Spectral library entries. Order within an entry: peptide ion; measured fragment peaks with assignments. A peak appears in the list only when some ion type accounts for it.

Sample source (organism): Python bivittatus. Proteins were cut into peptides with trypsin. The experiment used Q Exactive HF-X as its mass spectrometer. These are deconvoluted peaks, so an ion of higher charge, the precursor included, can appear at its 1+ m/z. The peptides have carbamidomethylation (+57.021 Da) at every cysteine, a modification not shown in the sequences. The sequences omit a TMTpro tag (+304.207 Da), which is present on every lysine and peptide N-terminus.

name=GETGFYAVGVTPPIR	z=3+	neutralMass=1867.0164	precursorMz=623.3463
m/z Height Ion
120.081 40 imm. F
136.076 88 imm. Y
143.118 4 int. AV-CO
157.097 2 int. VG
171.113 4 int. AV
175.119 10 y1
183.149 2 int. PI-CO
201.123 6 int. VT
207.113 3 int. YA-CO
211.144 2 int. PI
228.134 2 int. AVG
235.108 4 int. YA
241.658 2 y4(2+)
258.145 2 int. GVT
305.214 4 whole tag
308.197 2 int. PPI
362.236 1 b1
368.229 4 y3-NH3
385.256 3 y3
465.282 17 y4-NH3
482.309 34 y4
491.278 5 b2
566.329 2 y5-NH3
574.315 5 b3-H2O
583.356 21 y5
592.326 5 b3
631.336 8 b4-H2O
649.347 52 b4
682.425 13 y6
721.433 1 y7-H2O
739.446 72 y7
768.421 22 a5
778.405 4 b5-H2O
796.416 100 b5
838.514 25 y8
909.553 6 y9
931.485 5 a6
959.479 26 b6
1002.520 3 a7
1030.516 20 b7
Confidence in the match: 99%

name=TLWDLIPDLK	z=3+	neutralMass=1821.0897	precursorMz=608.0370
m/z Height Ion
159.092 7 imm. W
185.092 10 int. PD-CO
213.087 22 int. PD
302.113 3 int. WD
305.215 6 whole tag
326.170 3 int. IPD
406.262 10 b1
451.319 28 y1
519.346 19 b2
564.404 31 y2
679.431 25 y3
705.425 3 b3
776.484 68 y4
820.452 100 b4
905.543 3 a5
933.537 20 b5
Confidence in the match: 99%

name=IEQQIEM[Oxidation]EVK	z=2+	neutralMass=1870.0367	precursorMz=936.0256
m/z Height Ion
305.214 38 whole tag
390.304 39 a1
418.299 84 b1
451.320 100 y1
519.346 7 a2
547.341 51 b2
550.389 41 y2
647.404 7 a3
661.420 6 y3-H2O
675.400 42 b3
679.431 26 y3
762.468 37 y4-CH4SO
775.464 14 a4
803.459 82 b4
826.465 11 y4
888.546 6 a5
891.511 40 y5-CH4SO
916.543 26 b5
955.508 7 y5
1004.595 25 y6-CH4SO
1017.591 9 a6
1045.585 55 b6
1068.595 11 y6
1128.623 18 b7-CH4SO
1132.653 13 y7-CH4SO
1257.666 27 b8-CH4SO
1260.710 12 y8-CH4SO
1356.732 25 b9-CH4SO
1389.756 22 y9-CH4SO
1420.735 15 b9
1453.754 9 y9
Confidence in the match: 99%

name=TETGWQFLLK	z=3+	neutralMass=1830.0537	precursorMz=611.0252
m/z Height Ion
120.081 38 imm. F
159.092 76 imm. W
216.113 3 int. GW-CO
233.165 5 int. FL-CO
244.108 10 int. GW
261.160 3 int. FL
305.215 10 whole tag
315.146 6 int. WQ
389.218 2 int. QFL
406.262 7 b1
451.320 89 y1
535.304 14 b2
564.404 78 y2
618.342 6 b3-H2O
636.352 21 b3
675.363 13 b4-H2O
677.488 22 y3
693.374 100 b4
824.557 14 y4
851.458 17 a5
861.443 4 b5-H2O
879.453 38 b5
979.515 4 a6
1007.511 50 b6
1154.578 18 b7
Confidence in the match: 99%

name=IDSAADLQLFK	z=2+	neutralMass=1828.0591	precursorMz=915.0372
m/z Height Ion
120.081 15 imm. F
242.150 3 int. LQ
305.214 35 whole tag
390.304 15 a1
418.299 29 b1
451.320 62 y1
533.326 36 b2
598.389 35 y2
620.358 12 b3
691.395 15 b4
711.473 23 y3
762.433 15 b5
822.505 4 y4-NH3
839.532 13 y4
877.459 52 b6
952.616 20 y5
962.543 3 a7
990.543 16 b7
1067.641 7 y6
1090.606 3 a8
1118.601 32 b8
1138.682 7 y7
1209.715 4 y8
1231.686 20 b9
1296.749 12 y9
1378.758 9 b10
1411.774 8 y10
1829.072 100 prec
Confidence in the match: 99%